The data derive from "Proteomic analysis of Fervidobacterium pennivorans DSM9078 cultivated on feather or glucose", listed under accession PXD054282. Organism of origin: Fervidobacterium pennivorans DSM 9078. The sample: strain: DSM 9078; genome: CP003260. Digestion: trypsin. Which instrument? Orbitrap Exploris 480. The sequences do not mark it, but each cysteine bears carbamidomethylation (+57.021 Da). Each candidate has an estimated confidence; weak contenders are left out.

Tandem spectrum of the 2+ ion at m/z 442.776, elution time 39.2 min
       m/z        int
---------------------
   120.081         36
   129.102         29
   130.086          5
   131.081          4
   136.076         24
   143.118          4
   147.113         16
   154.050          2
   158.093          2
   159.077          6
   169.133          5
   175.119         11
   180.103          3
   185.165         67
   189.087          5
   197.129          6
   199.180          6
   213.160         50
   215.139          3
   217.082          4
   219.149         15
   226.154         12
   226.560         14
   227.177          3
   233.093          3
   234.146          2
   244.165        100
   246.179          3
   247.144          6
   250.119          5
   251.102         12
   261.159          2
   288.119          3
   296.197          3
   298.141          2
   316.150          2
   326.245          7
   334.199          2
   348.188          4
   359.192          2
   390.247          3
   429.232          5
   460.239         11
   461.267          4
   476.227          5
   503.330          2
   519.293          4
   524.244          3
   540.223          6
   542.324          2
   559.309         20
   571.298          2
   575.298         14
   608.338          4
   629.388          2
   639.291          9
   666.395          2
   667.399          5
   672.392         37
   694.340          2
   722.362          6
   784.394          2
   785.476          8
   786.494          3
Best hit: VLIVTDPK (prob. 99%)
Mods: none
Calculated monoisotopic mass: 883.5379 Da
Share of listed intensity explained: 60%
Backbone bonds with an ion: 7 of 7
From protein: DNA-directed RNA polymerase subunit beta' (rpoC, H9UF08)
Position in protein: 142-149
Protein's organism: Fervidobacterium pennivorans
Order not shown by the fragments: none
Peaks accounted for: {"y2": 244.165, "a2": 185.165, "b2": 213.160, "y6": 672.392, "y1-H2O": 129.102, "y5": 559.309, "y1": 147.113, "y2-H2O": 226.154, "y4": 460.239, "y7": 785.476, "b3": 326.245, "internal-LI-CO": 199.180, "internal-TD-CO": 189.087, "y1-NH3": 130.086, "internal-IVTD": 429.232, "internal-TD": 217.082, "internal-LI": 227.177, "internal-VTD": 316.150, "internal-VTD-H2O": 298.141, "y3": 359.192}